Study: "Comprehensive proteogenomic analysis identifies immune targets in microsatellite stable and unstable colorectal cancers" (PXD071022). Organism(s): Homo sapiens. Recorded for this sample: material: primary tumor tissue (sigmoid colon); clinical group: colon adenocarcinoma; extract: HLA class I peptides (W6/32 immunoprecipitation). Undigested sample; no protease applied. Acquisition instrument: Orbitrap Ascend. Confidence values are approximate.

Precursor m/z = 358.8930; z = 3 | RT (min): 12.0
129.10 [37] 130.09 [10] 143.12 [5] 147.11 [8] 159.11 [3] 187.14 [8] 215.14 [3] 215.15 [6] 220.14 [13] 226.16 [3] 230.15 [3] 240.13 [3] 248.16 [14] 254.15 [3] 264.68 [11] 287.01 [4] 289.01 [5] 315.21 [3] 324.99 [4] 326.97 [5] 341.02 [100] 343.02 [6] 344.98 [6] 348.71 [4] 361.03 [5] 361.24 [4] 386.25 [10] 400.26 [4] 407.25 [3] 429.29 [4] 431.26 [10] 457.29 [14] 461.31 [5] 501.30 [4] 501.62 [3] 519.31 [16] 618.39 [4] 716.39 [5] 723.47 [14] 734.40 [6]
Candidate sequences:
#1 RTKAVGTITK (confidence 99%)
PTMs: none; Formula: C46H87N15O14; Calculated mass: 1073.6557 Da; Precursor mass error: +1.4 ppm; Share of listed intensity explained: 39%; Bonds covered: 6 of 9; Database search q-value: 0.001; Protein: GTP-binding protein 1 (GTPBP1, O00178); Order not fixed by the main ion series: R1-K3, G6-T7
Ions assigned:
129.10 [37] [y1-H2O] 130.09 [10] [y1-NH3] 143.12 [5] [unknown] 147.11 [8] [y1] 159.11 [3] [unknown] 187.14 [8] [unknown] 215.14 [3] [unknown] 215.15 [6] [unknown] 220.14 [13] [b4-H2O^2+] 226.16 [3] [unknown] 230.15 [3] [y2-H2O] 240.13 [3] [unknown] 248.16 [14] [y2] 254.15 [3] [unknown] 264.68 [11] [unknown] 287.01 [4] [unknown] 289.01 [5] [unknown] 315.21 [3] [unknown] 324.99 [4] [unknown] 326.97 [5] [unknown] 341.02 [100] [unknown] 343.02 [6] [unknown] 344.98 [6] [unknown] 348.71 [4] [b7-H2O^2+] 361.03 [5] [unknown] 361.24 [4] [y3] 386.25 [10] [b3] 400.26 [4] [unknown] 407.25 [3] [unknown] 429.29 [4] [a4] 431.26 [10] [unknown] 457.29 [14] [b4] 461.31 [5] [unknown] 501.30 [4] [y5-H2O] 501.62 [3] [unknown] 519.31 [16] [y5] 618.39 [4] [y6] 716.39 [5] [unknown] 723.47 [14] [unknown] 734.40 [6] [unknown]